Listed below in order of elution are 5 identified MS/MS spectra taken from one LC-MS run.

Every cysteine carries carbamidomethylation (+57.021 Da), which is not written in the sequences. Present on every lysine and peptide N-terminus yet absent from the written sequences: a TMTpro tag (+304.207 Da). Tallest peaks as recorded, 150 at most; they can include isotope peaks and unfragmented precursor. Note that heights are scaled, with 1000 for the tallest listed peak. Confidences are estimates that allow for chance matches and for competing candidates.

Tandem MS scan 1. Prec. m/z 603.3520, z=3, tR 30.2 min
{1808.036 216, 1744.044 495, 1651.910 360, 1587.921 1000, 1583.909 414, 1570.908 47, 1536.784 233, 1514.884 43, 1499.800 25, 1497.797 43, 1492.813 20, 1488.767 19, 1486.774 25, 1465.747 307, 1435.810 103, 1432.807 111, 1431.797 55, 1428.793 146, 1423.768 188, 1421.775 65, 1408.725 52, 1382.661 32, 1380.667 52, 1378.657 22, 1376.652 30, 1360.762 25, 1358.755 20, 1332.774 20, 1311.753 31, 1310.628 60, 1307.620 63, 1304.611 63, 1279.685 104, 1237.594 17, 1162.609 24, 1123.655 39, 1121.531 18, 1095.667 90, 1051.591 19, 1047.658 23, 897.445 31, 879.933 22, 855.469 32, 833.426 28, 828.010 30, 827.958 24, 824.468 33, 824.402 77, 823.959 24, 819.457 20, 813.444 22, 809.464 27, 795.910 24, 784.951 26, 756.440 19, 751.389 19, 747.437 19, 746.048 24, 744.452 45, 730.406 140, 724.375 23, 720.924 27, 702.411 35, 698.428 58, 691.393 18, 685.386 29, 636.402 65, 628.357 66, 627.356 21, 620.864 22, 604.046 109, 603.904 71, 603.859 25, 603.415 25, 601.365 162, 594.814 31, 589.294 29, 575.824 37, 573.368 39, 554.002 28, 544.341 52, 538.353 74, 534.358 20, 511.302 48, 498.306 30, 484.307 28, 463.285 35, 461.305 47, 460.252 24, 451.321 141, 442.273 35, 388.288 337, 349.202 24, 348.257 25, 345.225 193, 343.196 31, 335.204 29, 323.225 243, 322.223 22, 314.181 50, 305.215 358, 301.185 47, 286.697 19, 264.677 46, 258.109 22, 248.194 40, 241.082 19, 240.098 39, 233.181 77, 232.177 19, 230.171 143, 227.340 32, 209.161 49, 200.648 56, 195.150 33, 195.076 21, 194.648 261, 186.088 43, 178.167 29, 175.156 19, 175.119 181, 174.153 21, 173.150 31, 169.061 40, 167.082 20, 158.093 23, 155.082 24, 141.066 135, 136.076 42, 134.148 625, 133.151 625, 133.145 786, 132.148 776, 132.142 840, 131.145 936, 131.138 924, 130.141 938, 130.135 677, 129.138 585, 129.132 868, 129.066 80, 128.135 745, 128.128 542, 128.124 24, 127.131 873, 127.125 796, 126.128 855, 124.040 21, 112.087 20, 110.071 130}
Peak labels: 451.321 (y1), 538.353 (y2), 685.386 (y3), 343.196 (y3(2+)), 813.444 (y4), 498.306 (b3(2+)), 1123.655 (b4), 1095.667 (a4), 1808.036 (p), 305.215 (intact tag), 126.128 (reporter), 127.125 (reporter), 127.131 (reporter), 128.124 (reporter), 128.128 (reporter), 128.135 (reporter), 129.132 (reporter), 129.138 (reporter), 130.135 (reporter), 130.141 (reporter), 131.138 (reporter), 131.145 (reporter), 132.142 (reporter), 132.148 (reporter), 133.145 (reporter), 133.151 (reporter), 134.148 (reporter)
Candidate sequences: {"KEEQM[Oxidation]SK": "very likely, 90%"}

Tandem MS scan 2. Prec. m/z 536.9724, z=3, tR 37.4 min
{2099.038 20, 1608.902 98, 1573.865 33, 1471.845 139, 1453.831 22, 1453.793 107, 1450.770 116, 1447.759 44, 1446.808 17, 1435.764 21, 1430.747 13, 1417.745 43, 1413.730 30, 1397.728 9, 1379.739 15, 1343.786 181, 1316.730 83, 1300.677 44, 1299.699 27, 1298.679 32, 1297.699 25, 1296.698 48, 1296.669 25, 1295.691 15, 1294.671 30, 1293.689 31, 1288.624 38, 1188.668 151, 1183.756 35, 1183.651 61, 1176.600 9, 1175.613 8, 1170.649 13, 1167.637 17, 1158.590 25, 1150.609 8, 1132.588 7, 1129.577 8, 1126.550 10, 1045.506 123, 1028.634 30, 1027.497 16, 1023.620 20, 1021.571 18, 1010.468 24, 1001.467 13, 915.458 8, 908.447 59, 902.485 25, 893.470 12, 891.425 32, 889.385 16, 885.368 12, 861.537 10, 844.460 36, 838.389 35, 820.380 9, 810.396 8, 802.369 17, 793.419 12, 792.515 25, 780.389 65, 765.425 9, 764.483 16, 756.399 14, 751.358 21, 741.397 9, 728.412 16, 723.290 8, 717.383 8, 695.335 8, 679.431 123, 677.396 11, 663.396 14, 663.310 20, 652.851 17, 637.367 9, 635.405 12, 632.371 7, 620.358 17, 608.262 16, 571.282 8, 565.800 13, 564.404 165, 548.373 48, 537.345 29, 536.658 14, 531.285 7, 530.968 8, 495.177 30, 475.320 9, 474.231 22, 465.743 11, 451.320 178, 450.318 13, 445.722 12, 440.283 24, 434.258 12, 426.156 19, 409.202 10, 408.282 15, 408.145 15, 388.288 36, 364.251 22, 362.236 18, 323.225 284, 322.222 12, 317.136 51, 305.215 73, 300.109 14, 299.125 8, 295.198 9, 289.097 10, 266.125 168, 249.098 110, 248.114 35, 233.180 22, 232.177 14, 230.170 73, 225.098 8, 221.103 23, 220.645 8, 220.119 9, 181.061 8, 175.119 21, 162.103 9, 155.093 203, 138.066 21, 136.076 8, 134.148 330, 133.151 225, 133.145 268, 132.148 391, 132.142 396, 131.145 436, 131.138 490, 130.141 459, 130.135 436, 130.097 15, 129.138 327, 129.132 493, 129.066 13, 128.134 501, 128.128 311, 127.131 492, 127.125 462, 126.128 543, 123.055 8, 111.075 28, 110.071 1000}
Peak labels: 451.320 (y1), 564.404 (y2), 679.431 (y3), 792.515 (y4), 1167.637 (y7), 409.202 (b4(2+)), 465.743 (b5(2+)), 1045.506 (b6), 1158.590 (b7), 861.537 (y5-H2O), 1021.571 (y6-H2O), 1150.609 (y7-NH3), 1027.497 (b6-H2O), 571.282 (b7-NH3(2+)), 530.968 (p-H2O(3+)), 1608.902 (p), 110.071 (H immonium), 305.215 (intact tag), 126.128 (reporter), 127.125 (reporter), 127.131 (reporter), 128.128 (reporter), 128.134 (reporter), 129.132 (reporter), 129.138 (reporter), 130.135 (reporter), 130.141 (reporter), 131.138 (reporter), 131.145 (reporter), 132.142 (reporter), 132.148 (reporter), 133.145 (reporter), 133.151 (reporter), 134.148 (reporter), 111.075 (H immonium 13C)
Candidate sequences: {"HQCSIDLK": "near certain, 99%"}

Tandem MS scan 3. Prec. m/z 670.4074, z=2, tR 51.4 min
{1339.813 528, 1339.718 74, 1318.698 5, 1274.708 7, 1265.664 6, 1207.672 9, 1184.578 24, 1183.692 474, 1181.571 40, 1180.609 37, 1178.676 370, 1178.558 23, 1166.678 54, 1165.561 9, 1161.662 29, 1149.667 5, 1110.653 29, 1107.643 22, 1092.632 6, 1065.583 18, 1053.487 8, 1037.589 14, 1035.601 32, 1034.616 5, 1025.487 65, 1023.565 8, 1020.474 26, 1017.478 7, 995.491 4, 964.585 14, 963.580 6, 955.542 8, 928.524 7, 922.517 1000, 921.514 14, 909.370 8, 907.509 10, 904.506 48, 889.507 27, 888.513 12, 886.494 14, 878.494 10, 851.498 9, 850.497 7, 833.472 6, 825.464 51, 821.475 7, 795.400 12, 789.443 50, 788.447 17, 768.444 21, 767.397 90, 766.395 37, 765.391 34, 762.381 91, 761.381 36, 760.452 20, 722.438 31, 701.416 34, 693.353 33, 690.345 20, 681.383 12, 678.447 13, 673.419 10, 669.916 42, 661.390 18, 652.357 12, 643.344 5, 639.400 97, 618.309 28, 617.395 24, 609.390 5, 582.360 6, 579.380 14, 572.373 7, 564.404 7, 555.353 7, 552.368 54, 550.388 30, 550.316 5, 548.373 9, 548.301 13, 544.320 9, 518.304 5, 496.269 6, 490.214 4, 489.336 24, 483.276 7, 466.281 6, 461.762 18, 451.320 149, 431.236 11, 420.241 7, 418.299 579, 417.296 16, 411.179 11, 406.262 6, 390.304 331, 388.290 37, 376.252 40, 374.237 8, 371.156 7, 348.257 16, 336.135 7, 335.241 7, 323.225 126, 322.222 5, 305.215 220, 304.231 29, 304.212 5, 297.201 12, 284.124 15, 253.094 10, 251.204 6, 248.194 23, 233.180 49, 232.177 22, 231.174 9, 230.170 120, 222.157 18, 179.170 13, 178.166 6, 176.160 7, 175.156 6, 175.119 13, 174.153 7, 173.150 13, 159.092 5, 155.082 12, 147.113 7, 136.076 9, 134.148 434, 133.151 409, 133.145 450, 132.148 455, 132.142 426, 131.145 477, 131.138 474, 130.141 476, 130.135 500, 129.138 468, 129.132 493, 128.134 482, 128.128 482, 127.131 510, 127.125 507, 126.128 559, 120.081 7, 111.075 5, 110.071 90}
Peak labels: 451.320 (y1), 552.368 (y2), 639.400 (y3), 768.444 (y4), 825.464 (y5), 922.517 (y6), 461.762 (y6(2+)), 418.299 (b1), 572.373 (b3), 701.416 (b4), 788.447 (b5), 904.506 (y6-H2O), 390.304 (a1), 673.419 (a4), 760.452 (a5), 1339.813 (p), 155.082 (internal-PG), 284.124 (internal-PGE), 371.156 (internal-PGES), 305.215 (intact tag), 126.128 (reporter), 127.125 (reporter), 127.131 (reporter), 128.128 (reporter), 128.134 (reporter), 129.132 (reporter), 129.138 (reporter), 130.135 (reporter), 130.141 (reporter), 131.138 (reporter), 131.145 (reporter), 132.142 (reporter), 132.148 (reporter), 133.145 (reporter), 133.151 (reporter), 134.148 (reporter)
Candidate sequences: {"IPGESTK": "very likely, 95%"}

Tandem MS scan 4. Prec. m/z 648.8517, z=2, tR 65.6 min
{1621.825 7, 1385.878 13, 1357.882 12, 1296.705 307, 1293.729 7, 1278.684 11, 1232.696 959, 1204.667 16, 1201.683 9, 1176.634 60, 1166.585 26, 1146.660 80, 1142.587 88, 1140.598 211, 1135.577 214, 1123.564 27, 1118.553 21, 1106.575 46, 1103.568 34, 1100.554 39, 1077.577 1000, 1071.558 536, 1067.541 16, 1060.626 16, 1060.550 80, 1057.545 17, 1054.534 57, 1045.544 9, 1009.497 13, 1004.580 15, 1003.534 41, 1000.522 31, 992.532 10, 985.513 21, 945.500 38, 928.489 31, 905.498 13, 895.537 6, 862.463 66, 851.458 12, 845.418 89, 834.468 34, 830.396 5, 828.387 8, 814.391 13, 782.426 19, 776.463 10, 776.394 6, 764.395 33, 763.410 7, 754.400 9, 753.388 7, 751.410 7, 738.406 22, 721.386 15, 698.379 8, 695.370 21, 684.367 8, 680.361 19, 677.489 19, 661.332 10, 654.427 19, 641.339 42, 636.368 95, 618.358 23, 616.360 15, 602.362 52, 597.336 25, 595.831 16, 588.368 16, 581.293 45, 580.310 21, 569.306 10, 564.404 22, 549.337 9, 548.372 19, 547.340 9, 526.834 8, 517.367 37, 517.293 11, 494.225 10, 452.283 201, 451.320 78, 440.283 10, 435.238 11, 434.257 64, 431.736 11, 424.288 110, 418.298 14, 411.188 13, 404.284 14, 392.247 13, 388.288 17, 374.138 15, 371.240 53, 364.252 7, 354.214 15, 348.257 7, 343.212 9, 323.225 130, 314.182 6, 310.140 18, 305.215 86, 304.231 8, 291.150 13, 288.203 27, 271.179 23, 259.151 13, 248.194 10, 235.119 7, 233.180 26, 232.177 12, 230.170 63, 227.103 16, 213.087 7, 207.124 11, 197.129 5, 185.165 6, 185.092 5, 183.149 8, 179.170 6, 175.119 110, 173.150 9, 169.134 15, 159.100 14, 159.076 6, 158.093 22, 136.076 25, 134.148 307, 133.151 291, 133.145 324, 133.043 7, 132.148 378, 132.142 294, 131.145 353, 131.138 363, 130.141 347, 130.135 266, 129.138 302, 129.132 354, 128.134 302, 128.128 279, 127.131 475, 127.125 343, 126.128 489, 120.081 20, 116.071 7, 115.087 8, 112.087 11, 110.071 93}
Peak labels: 175.119 (y1), 288.203 (y2), 435.238 (y3), 661.332 (y5), 845.418 (y7), 452.283 (b1), 549.337 (b2), 636.368 (b3), 862.463 (b5), 1009.497 (b6), 158.093 (y1-NH3), 271.179 (y2-NH3), 371.240 (y3-CH4SO), 597.336 (y5-CH4SO), 684.367 (y6-CH4SO), 828.387 (y7-NH3), 618.358 (b3-H2O), 945.500 (b6-CH4SO), 424.288 (a1), 834.468 (a5), 112.087 (R-NH3 immonium), 120.081 (F immonium), 305.215 (intact tag), 126.128 (reporter), 127.125 (reporter), 127.131 (reporter), 128.128 (reporter), 128.134 (reporter), 129.132 (reporter), 129.138 (reporter), 130.135 (reporter), 130.141 (reporter), 131.138 (reporter), 131.145 (reporter), 132.142 (reporter), 132.148 (reporter), 133.145 (reporter), 133.151 (reporter), 134.148 (reporter)
Candidate sequences: {"FPSPEM[Oxidation]IR": "very likely, 90%"}

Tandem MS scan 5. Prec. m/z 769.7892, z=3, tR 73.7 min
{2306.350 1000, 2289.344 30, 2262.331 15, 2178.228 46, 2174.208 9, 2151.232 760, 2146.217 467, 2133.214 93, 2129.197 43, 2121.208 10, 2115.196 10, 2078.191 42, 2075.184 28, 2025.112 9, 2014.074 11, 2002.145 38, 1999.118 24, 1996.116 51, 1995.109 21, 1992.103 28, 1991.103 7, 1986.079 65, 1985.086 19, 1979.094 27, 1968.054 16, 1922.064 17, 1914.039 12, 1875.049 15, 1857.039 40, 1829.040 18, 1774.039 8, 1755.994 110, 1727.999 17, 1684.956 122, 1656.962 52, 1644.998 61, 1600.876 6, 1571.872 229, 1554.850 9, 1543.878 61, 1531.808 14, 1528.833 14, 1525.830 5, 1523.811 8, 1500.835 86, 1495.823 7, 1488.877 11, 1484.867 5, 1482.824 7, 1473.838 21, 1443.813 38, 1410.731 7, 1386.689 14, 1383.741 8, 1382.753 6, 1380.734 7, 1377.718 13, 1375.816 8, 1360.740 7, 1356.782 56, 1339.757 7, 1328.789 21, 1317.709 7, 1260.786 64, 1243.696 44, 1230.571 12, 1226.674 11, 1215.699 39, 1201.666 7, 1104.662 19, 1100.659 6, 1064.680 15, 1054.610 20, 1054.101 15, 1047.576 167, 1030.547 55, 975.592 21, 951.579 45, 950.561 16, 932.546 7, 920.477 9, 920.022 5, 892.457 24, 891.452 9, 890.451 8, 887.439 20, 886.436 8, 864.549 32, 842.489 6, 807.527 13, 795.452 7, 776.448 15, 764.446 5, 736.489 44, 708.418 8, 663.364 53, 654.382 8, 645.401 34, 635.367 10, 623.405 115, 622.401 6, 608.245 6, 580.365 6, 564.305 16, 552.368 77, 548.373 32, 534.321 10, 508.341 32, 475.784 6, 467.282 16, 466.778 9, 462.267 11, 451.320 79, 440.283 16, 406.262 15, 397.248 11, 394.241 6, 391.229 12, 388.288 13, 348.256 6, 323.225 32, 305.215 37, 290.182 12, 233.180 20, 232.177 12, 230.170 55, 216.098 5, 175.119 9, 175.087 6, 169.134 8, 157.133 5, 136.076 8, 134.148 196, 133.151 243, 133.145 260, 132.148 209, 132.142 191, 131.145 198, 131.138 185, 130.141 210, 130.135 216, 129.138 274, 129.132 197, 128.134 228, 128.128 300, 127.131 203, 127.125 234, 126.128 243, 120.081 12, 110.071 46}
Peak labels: 451.320 (y1), 552.368 (y2), 623.405 (y3), 736.489 (y4), 807.527 (y5), 864.549 (y6), 951.579 (y7), 1260.786 (y10), 1375.816 (y11), 1644.998 (y13), 1774.039 (y14), 406.262 (b1), 534.321 (b2), 663.364 (b3), 776.448 (b4), 932.546 (b5), 466.778 (b5(2+)), 1047.576 (b6), 1243.696 (b8), 1356.782 (b9), 1443.813 (b10), 1500.835 (b11), 1571.872 (b12), 1684.956 (b13), 1755.994 (b14), 1857.039 (b15), 1030.547 (b6-NH3), 564.305 (b7-NH3(2+)), 1226.674 (b8-NH3), 1339.757 (b9-NH3), 1482.824 (b11-H2O), 1554.850 (b12-NH3), 920.022 (b15-H2O(2+)), 635.367 (a3), 1215.699 (a8), 1328.789 (a9), 1543.878 (a12), 1656.962 (a13), 1727.999 (a14), 1829.040 (a15), 216.098 (internal-SGA), 397.248 (internal-PVLS), 305.215 (intact tag), 126.128 (reporter), 127.125 (reporter), 127.131 (reporter), 128.128 (reporter), 128.134 (reporter), 129.132 (reporter), 129.138 (reporter), 130.135 (reporter), 130.141 (reporter), 131.138 (reporter), 131.145 (reporter), 132.142 (reporter), 132.148 (reporter), 133.145 (reporter), 133.151 (reporter), 134.148 (reporter)
Candidate sequences: {"TQELRDPVLSGAIATK": "near certain, 99%"}

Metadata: Sample: Rattus norvegicus. Recorded for this sample: material: hippocampus; time: young adult (8 weeks old at start); tmt mix: ethanol gavage and water gavage rats; fraction: 4. Enzymatic digestion was performed using trypsin. Spectra were acquired on Q Exactive HF.